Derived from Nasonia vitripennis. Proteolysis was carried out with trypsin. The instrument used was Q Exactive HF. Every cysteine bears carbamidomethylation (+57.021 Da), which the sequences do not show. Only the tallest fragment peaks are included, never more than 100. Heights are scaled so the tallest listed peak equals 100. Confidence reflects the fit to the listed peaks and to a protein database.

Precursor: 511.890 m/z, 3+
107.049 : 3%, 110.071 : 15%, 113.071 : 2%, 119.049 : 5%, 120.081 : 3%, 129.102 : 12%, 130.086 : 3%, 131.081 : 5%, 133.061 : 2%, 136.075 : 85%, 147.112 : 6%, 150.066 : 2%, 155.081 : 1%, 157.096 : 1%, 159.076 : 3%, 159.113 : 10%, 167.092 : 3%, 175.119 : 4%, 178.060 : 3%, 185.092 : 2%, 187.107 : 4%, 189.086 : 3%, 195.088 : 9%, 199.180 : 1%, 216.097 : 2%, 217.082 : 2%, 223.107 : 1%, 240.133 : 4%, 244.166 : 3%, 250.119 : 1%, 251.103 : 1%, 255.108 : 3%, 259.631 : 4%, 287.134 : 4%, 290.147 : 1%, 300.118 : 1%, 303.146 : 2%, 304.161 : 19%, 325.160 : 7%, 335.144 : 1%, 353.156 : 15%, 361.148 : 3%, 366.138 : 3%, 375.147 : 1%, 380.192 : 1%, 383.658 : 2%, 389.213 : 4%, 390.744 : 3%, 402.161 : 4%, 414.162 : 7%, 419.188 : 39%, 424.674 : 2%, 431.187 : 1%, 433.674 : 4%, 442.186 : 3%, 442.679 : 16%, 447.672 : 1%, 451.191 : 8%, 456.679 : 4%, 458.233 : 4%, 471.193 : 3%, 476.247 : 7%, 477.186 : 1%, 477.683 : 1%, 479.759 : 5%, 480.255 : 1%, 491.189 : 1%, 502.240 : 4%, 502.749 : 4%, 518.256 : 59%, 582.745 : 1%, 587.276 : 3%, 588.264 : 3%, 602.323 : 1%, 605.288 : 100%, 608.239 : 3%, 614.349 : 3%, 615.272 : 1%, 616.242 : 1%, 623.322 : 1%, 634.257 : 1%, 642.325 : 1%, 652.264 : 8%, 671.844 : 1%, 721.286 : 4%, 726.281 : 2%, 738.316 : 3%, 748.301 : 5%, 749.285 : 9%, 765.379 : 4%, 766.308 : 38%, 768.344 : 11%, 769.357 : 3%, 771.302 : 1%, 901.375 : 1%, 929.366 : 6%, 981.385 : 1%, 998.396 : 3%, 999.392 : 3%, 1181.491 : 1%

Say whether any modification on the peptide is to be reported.
The answer is no.

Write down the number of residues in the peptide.
The peptide is 14 residues long.

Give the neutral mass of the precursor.
1532.648 Da. Working: subtract the proton mass 1.00728 from the m/z, then multiply by 3.

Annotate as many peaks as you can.
304.16 = y2 +RE, 419.19 = y3 +D, 518.26 = y4 +V, 259.63 = y4^2+, 605.29 = y5 +S, 303.15 = y5^2+, 768.34 = y6 +Y, 1181.49 = y10, 159.08 = b2 +GT, 216.10 = b3 +G, 353.16 = b4 +H, 652.26 = b7 +PSD, 766.31 = b8 +N, 383.66 = b8^2+, 929.37 = b9 +Y, 287.13 = y2-NH3, 402.16 = y3-NH3, 587.28 = y5-H2O, 588.26 = y5-NH3, 582.75 = y10-NH3^2+, 335.14 = b4-H2O, 634.26 = b7-H2O, 748.30 = b8-H2O, 749.29 = b8-NH3, 375.15 = b8-NH3^2+, 456.68 = b9-NH3^2+, 998.40 = b10-H2O, 131.08 = a2, 325.16 = a4, 738.32 = a8, 901.38 = a9, 157.10 = int PS-CO, 159.11 = int SV-CO, 167.09 = int GH-CO, 185.09 = int PS, 187.11 = int SV, 195.09 = int GH, 223.11 = int YS-CO, 251.10 = int YS, 300.12 = int PSD, 414.16 = int PSDN, 458.23 = int SVDR, 110.07 = imm. H, 136.08 = imm. Y, 999.39 = b10-H2O 13C

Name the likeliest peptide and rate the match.
GTGHPSDNYSVDRE (secure, 99%)

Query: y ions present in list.
y2, y3, y4, y5, y6 and y10.

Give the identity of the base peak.
You are looking at y5 at m/z 605.288, which corresponds to the last 5 residues (SVDRE), charge 1+.

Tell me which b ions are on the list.
b2, b3, b4, b7, b8 and b9.